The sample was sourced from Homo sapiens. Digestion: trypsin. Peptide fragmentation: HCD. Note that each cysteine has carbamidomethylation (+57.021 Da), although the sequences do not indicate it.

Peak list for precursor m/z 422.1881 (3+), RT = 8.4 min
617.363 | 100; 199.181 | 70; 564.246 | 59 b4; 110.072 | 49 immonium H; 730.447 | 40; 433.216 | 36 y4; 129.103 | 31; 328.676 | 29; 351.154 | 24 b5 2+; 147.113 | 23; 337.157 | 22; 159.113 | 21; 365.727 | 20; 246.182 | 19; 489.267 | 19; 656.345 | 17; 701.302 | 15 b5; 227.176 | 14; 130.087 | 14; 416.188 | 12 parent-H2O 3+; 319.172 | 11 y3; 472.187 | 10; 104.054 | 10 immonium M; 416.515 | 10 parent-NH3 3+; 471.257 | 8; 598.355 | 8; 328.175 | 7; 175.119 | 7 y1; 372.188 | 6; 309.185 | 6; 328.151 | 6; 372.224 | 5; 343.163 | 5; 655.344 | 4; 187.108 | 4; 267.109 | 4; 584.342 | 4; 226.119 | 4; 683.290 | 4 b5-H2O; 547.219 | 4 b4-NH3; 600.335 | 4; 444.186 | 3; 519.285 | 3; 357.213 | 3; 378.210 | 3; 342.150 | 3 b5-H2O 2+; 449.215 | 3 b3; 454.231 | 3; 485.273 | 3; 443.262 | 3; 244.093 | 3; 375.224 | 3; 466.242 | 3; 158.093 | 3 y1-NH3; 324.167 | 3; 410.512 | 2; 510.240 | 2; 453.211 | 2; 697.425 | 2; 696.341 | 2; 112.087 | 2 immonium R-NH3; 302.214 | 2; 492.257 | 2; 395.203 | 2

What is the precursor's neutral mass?
The calculation (m/z − 1.00728) × 3 returns 1263.542 Da.

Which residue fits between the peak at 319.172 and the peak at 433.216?
Spacing 114.044 -> asparagine (N), residue mass 114.043.

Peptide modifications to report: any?
No modification to report.

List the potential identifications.
REYDHMNGSR, confident, 99%

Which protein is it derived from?
Friend leukemia integration 1 transcription factor (FLI1, Q01543), residues 68 to 77.